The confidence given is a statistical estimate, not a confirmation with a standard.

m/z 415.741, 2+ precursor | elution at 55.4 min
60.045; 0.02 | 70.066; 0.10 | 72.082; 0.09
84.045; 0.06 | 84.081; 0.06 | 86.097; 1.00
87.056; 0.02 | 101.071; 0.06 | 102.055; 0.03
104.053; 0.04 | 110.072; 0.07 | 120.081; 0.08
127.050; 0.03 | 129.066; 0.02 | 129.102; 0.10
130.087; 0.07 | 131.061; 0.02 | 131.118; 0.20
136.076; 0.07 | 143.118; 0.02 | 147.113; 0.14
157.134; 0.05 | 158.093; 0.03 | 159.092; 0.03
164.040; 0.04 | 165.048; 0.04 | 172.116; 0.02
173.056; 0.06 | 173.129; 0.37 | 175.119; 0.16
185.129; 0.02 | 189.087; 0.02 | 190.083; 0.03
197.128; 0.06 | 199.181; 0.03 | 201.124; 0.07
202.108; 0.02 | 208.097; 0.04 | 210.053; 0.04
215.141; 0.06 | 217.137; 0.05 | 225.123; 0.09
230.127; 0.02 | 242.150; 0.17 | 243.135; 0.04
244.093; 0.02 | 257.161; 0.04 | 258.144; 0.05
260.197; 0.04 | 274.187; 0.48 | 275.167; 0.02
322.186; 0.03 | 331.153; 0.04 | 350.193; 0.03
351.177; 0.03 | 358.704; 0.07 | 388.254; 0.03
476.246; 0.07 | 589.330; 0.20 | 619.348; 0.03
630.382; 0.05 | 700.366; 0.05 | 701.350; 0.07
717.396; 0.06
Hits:
* LQLSDVR (confidence 98%)
PTMs: none
Elemental formula: C35H63N11O12
Theoretical neutral mass: 829.4658 Da
Explained intensity: 58%
Backbone bonds with an ion: 5 of 6
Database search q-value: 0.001
Observed mass: 829.467 Da
Fragment annotation: 175.119 [y1] | 274.187 [y2] | 476.246 [y4] | 589.330 [y5] | 717.396 [y6] | 242.150 [b2] | 158.093 [y1-NH3] | 257.161 [y2-NH3] | 700.366 [y6-NH3] | 350.193 [y6-H2O++] | 225.123 [b2-NH3] | 173.129 [int. LS-CO] | 201.124 [int. LS] | 60.045 [S immonium] | 72.082 [V immonium] | 84.045 [Q-NH3 immonium] | 86.097 [L/I immonium] | 101.071 [Q immonium]

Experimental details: The study's record names Caenorhabditis elegans and Homo sapiens. The proteins were cleaved with trypsin. Fragment spectra were generated by HCD and measured on Q Exactive HF.